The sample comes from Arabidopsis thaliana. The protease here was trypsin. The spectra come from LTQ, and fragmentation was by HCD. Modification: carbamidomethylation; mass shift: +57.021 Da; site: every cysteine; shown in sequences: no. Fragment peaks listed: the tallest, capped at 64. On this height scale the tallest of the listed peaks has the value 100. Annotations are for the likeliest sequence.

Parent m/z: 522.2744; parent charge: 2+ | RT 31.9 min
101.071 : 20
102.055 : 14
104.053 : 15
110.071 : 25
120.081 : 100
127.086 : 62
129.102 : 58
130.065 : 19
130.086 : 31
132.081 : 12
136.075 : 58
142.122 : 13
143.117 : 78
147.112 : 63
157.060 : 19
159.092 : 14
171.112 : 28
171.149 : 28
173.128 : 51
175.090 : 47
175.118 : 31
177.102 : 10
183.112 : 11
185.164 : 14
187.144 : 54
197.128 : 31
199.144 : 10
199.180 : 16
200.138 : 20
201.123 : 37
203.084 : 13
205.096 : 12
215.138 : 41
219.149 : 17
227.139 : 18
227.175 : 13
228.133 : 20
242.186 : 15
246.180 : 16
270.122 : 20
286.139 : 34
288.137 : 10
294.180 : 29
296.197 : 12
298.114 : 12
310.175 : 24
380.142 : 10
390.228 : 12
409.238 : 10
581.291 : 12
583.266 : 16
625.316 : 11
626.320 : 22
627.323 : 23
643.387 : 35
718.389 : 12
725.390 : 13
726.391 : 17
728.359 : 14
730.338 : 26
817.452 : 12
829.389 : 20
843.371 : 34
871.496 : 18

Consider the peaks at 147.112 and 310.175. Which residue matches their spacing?
It works out to 163.063, which fits tyrosine (Y) (residue mass 163.063).

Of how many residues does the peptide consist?
A total of 9 residues.

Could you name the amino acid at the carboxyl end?
Lysine, symbol K.

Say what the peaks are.
y1 +K = 147.112, y2 +Y = 310.175, y5 +GTD = 583.266, y6 +F = 730.338, b2 +LT = 215.138, y1-H2O = 129.102, y1-NH3 = 130.086, b2-H2O = 197.128, b3-H2O = 296.197, a2 = 187.144, internal TDY = 380.142, Imm-F = 120.081, Imm-Y = 136.075

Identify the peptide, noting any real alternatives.
LTVFGTDYK [0.99]

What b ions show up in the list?
b2.

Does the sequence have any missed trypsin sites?
There are none.